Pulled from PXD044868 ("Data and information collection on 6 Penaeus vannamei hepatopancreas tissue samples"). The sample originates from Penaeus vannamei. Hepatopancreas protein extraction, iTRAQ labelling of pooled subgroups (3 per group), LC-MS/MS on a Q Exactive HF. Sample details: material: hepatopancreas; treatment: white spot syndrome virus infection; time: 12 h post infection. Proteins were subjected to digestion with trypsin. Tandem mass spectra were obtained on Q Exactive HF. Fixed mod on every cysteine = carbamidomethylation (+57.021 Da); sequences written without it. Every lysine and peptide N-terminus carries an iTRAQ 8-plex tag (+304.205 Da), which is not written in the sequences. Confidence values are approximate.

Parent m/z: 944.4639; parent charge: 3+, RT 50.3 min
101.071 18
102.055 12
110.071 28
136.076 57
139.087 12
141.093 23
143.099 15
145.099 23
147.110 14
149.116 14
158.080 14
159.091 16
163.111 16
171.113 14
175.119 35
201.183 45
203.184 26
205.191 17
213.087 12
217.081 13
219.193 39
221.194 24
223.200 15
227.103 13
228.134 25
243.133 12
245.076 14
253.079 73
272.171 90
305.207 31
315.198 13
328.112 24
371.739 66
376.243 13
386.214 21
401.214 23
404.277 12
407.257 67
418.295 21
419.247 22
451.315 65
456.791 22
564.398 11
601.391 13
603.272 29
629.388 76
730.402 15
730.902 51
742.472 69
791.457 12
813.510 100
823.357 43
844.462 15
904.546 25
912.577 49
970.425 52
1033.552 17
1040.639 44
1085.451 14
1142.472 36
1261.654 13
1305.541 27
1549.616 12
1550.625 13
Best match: GGPIIAVQIENEYGN[Deamidated]FGYSDEPR via the M+1 peak
Conf.: 45%
Not ruled out: GGPIIAVQIEN[Deamidated]EYGN[Deamidated]FGYSDEPR (45%)
A deamidated peptide is hard to tell from a heavier isotope of the unmodified one.
Source protein: Beta-galactosidase (C7M84_012111, A0A3R7PF85); Location: 179-201; Species: Penaeus vannamei
Interpreted peaks for the leading candidate: 813.51 b6+, 272.17 y2+, 629.39 b4+, 742.47 b5+, 136.08 immonium Y, 970.43 y8+, 912.58 b7+, 1040.64 b8+, 823.36 y7+, 1142.47 y10+, 175.12 y1+, 603.27 y5+, 1305.54 y11+, 401.21 y3+, 101.07 immonium Q, 1085.45 y9+, 102.06 immonium E